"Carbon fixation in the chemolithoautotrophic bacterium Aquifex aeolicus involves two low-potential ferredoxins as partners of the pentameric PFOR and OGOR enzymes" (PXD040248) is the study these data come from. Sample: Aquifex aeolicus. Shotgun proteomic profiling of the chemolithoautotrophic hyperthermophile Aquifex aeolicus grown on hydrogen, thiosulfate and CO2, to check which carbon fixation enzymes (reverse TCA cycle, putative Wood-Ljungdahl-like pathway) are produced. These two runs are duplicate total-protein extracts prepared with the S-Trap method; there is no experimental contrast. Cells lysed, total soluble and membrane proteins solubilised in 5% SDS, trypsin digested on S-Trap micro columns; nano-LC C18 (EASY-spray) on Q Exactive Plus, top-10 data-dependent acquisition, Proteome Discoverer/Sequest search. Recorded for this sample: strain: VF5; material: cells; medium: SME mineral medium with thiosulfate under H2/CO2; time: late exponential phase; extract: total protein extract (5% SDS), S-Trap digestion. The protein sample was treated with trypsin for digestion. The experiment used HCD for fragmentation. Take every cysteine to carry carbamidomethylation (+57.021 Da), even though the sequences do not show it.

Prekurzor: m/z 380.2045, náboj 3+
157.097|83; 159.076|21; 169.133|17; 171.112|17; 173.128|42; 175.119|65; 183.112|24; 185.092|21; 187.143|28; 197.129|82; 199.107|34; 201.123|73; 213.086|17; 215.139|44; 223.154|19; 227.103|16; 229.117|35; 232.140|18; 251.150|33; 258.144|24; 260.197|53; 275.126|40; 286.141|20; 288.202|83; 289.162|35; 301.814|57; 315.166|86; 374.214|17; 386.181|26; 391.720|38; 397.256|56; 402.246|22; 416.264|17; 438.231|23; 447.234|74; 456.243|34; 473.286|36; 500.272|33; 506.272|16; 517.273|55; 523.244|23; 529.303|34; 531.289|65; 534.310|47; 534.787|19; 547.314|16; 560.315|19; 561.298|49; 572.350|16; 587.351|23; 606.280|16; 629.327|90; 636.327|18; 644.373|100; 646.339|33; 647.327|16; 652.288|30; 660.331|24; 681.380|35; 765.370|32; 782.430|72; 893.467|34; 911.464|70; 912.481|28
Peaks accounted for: 260.197 = y2, 286.141 = int(GVE), 386.181 = int(TFH), 391.720 = y6(2+), 397.256 = y3, 447.234 = y7-H2O(2+), 456.243 = y7(2+), 523.244 = int(TFHH), 534.310 = y4, 681.380 = y5, 782.430 = y6, 893.467 = y7-H2O, 911.464 = y7
Top hit: AGVETFHHLK
Conf.: firm
Close rivals: nothing close
Mods: none
Monoisotopic mass: 1137.5931 Da
Mass error: -1.2 ppm
Matched intensity: 24%
Protein match: Enolase (eno, O66778)
Location: 181-190
Species: Aquifex aeolicus
Order taken from the database: A1-V3, L9-K10